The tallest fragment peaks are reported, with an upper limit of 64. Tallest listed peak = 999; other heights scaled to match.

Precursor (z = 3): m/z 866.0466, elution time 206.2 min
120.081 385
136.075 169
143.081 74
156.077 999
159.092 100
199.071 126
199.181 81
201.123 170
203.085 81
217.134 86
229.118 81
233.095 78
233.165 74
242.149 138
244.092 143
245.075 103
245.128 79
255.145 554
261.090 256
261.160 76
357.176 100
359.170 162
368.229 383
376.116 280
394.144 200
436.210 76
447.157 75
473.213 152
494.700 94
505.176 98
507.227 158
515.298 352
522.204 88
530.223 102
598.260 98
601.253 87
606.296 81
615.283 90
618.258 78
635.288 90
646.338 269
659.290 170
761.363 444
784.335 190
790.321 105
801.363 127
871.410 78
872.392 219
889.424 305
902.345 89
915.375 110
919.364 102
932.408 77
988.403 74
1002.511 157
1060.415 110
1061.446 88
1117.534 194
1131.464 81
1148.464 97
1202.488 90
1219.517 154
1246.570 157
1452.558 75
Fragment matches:
- 156.08: y1
- 255.15: y2
- 368.23: y3
- 515.30: y4
- 646.34: y5
- 761.36: y6
- 889.42: y7
- 1002.51: y8
- 1117.53: y9
- 1246.57: y10
- 143.08: b2
- 615.28: b6
- 801.36: b7
- 932.41: b8
- 1061.45: b9
- 1219.52: b11
- 871.41: y7-H2O
- 872.39: y7-NH3
- 436.21: y7-H2O^2
- 598.26: b6-NH3
- 784.34: b7-NH3
- 915.38: b8-NH3
- 1131.46: b10-NH3
- 1202.49: b11-NH3
- 201.12: internal-DL-CO
- 203.09: internal-AM
- 217.13: internal-PF-CO
- 229.12: internal-DL
- 233.10: internal-ME-CO
- 233.17: internal-FI-CO
- 242.15: internal-LQ
- 244.09: internal-QD
- 245.08: internal-ED
- 245.13: internal-PF
- 261.09: internal-ME
- 261.16: internal-FI
- 357.18: internal-DLQ
- 359.17: internal-PFN
- 376.12: internal-MED
- 394.14: internal-DMF
- 447.16: internal-AMED
- 473.21: internal-PFNN
- 507.23: internal-DMFI
- 522.20: internal-QDMF
- 659.29: internal-PFNNW
- 120.08: imm F
- 159.09: imm W
Rank 1: AAPFNNWMESAMEDLQDMFIVH
ID confidence: 0.99
Modified residues: none
Theoretical neutral mass: 2595.1233 Da
Precursor mass error: -2.0 ppm
Protein match: Alpha-actinin-4 (ACTN4, O43707)
Precursor neutral mass: 2595.118 Da

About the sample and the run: The sample comes from Homo sapiens. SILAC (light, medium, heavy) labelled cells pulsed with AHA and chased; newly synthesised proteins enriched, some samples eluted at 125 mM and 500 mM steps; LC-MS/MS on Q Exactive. Conditions of this sample: material: cells. Peptides were fragmented with HCD.